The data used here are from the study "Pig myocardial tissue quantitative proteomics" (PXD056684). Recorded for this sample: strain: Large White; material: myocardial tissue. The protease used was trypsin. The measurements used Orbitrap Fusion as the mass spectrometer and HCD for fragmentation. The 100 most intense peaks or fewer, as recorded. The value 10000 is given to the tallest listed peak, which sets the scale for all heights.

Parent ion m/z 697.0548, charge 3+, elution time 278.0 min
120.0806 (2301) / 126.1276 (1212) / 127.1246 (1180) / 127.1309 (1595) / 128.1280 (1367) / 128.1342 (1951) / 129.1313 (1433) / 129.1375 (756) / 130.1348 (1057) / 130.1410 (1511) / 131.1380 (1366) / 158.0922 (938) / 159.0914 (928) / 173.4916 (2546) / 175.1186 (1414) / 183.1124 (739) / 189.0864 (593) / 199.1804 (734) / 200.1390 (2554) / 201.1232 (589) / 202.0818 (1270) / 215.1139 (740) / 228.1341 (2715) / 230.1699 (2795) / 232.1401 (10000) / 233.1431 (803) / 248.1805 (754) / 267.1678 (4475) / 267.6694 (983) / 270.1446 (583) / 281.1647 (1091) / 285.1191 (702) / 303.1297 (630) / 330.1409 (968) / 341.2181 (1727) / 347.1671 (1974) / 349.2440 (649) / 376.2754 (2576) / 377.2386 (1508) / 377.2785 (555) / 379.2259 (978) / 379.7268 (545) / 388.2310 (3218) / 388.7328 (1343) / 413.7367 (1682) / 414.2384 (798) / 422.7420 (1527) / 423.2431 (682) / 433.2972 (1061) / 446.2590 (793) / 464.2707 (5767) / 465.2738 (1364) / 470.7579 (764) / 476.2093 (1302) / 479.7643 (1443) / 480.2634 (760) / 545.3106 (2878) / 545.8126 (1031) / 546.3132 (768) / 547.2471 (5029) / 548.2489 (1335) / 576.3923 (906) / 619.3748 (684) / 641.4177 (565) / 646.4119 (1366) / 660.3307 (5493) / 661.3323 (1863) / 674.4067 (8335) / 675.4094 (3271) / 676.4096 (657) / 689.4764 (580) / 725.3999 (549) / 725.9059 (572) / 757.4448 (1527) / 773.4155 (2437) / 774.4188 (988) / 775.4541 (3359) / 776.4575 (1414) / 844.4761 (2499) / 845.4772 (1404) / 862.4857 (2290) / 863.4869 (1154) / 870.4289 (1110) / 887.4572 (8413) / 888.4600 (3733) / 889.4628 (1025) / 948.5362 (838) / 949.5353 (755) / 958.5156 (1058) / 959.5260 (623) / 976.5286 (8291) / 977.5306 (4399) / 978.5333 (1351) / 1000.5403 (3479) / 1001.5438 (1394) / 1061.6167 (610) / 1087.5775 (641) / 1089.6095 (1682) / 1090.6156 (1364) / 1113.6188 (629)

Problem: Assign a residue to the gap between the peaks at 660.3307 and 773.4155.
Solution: That is a gap of 113.0848, so it matches leucine or isoleucine (L/I) (residue mass 113.0841).

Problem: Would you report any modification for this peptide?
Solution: Yes, specifically a TMT 6/10/11-plex tag on the N-terminus and deamidation on N15.

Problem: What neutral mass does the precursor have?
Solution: 2088.143 Da [(m/z − 1.00728) × 3].

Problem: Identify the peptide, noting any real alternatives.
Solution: [TMT6plex]-FSPLTSNLINLLAEN[Deamidated]GR 99%

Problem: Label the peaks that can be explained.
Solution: 175.1186: y1 +R, 232.1401: y2 +G, 347.1671: y3 +N[Deamidated], 476.2093: y4 +E, 547.2471: y5 +A, 660.3307: y6 +L, 773.4155: y7 +L, 887.4572: y8 +N, 1000.5403: y9 +I, 1113.6188: y10 +L, 377.2386: b1 +[TMT6plex]-F, 464.2707: b2 +S, 674.4067: b4 +PL, 775.4541: b5 +T, 862.4857: b6 +S, 976.5286: b7 +N, 1089.6095: b8 +L, 158.0922: y1-NH3, 215.1139: y2-NH3, 330.1409: y3-NH3, 870.4289: y8-NH3, 446.2590: b2-H2O, 757.4448: b5-H2O, 844.4761: b6-H2O, 958.5156: b7-H2O, 349.2440: a1, 646.4119: a4, 948.5362: a7, 1061.6167: a8, 189.0864: internal-TS, 200.1390: internal-NL-CO, 202.0818: internal-SN, 228.1341: internal-NL, 285.1191: internal-TSN-H2O, 303.1297: internal-TSN, 341.2181: internal-NLI, 120.0806: imm(F), 230.1699: whole tag, 126.1276: reporter ion, 127.1246: reporter ion, 127.1309: reporter ion, 128.1280: reporter ion, 128.1342: reporter ion, 129.1313: reporter ion, 129.1375: reporter ion, 130.1348: reporter ion, 130.1410: reporter ion, 131.1380: reporter ion, 233.1431: y2 M+1, 465.2738: b2 M+1, 548.2489: y5 M+1, 661.3323: y6 M+1, 675.4094: b4 M+1, 676.4096: b4 M+2, 774.4188: y7 M+1, 776.4575: b5 M+1, 845.4772: b6-H2O M+1, 863.4869: b6 M+1, 888.4600: y8 M+1, 889.4628: y8 M+2, 949.5353: a7 M+1, 959.5260: b7-H2O M+1, 977.5306: b7 M+1, 978.5333: b7 M+2, 1001.5438: y9 M+1, 1090.6156: b8 M+1

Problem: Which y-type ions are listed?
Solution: y1, y2, y3, y4, y5, y6, y7, y8, y9 and y10.

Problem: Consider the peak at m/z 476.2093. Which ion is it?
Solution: Peak m/z 476.2093 -> y4: the last 4 residues (ENGR), charge 1+.